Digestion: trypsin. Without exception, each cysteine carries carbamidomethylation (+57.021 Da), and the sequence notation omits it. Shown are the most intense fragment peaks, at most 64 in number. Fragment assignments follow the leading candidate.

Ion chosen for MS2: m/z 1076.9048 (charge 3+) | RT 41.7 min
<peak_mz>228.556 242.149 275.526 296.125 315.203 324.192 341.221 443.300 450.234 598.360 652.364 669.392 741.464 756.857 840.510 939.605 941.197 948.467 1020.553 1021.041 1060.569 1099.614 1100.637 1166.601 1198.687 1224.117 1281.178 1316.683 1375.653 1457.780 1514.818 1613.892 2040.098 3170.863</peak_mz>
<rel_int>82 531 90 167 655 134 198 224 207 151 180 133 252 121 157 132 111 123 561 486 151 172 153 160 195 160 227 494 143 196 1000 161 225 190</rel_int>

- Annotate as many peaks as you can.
  b(2) at 242.149, y(3) at 315.203, b(3)-NH3 at 324.192, b(3) at 341.221, y(4) at 443.300, b(6) at 598.360, b(7)-NH3 at 652.364, b(7) at 669.392, y(7) at 741.464, y(9) at 939.605, y(19)^2 at 1020.553, y(19)^2 M+1 at 1021.041, b(10) at 1060.569, y(10) at 1099.614, y(21)^2 at 1166.601, y(11) at 1198.687, y(22)^2 at 1224.117, y(13) at 1457.780, y(14) at 1514.818, y(15) at 1613.892, y(19) at 2040.098

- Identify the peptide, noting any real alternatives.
  QIVSGIALDYEPESLVGQMVCVVANLKPAK
Probability: 99%

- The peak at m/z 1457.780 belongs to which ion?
  m/z 1457.780 corresponds to y(13), i.e. the last 13 residues (QMVCVVANLKPAK), charge 1+.

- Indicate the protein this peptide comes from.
  Methionine--tRNA ligase (metG, A0A518YED5, Helicobacter pylori), residues 586 to 615.

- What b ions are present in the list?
  b2, b3, b6, b7 and b10.

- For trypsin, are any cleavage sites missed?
  Missed sites: 0.